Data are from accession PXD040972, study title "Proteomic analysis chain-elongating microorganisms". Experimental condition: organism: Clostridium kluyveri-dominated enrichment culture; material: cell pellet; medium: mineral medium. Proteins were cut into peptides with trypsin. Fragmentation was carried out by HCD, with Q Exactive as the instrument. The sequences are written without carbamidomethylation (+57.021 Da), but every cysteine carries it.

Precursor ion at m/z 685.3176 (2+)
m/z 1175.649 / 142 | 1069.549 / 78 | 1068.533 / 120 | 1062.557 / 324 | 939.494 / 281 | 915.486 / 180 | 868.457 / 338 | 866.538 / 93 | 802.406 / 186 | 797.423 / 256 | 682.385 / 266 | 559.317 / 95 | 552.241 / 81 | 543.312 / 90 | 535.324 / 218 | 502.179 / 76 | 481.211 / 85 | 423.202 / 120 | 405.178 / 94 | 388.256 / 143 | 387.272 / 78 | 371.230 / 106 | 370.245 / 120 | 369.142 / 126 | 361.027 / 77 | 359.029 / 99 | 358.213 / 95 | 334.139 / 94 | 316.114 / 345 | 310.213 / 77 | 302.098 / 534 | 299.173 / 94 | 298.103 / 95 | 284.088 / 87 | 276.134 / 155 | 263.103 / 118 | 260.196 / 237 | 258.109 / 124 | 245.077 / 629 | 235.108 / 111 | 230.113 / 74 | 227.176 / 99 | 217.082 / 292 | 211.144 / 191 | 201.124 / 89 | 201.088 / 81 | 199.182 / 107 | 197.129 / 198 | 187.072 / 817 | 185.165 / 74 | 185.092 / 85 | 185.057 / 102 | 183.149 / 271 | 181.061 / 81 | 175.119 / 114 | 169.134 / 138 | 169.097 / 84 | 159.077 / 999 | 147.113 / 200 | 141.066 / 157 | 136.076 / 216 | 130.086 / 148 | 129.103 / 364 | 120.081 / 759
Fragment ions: 147.11 y1 +K; 260.20 y2 +L; 388.26 y3 +Q; 535.32 y4 +F; 682.39 y5 +F; 797.42 y6 +D; 868.46 y7 +A; 939.49 y8 +A; 1068.53 y9 +E; 187.07 b2 +DA; 302.10 b3 +D; 502.18 b5 +EA; 129.10 y1-H2O; 130.09 y1-NH3; 370.25 y3-H2O; 371.23 y3-NH3; 284.09 b3-H2O; 159.08 a2; 201.09 EA internal; 217.08 DE-CO internal; 235.11 DF-CO internal; 245.08 DE internal; 258.11 AAD internal; 263.10 DF internal; 276.13 FQ internal; 298.10 ADE-H2O internal; 316.11 ADE internal; 334.14 ADF internal; 405.18 AADF internal; 423.20 FFQ internal; 481.21 ADFF internal; 120.08 Imm-F
Possible identities:
1. DADEAADFFQLK, high
Mods: none
Chemical formula: C61H88N14O22
Mass error: +0.6 ppm
Share of listed intensity explained: 68%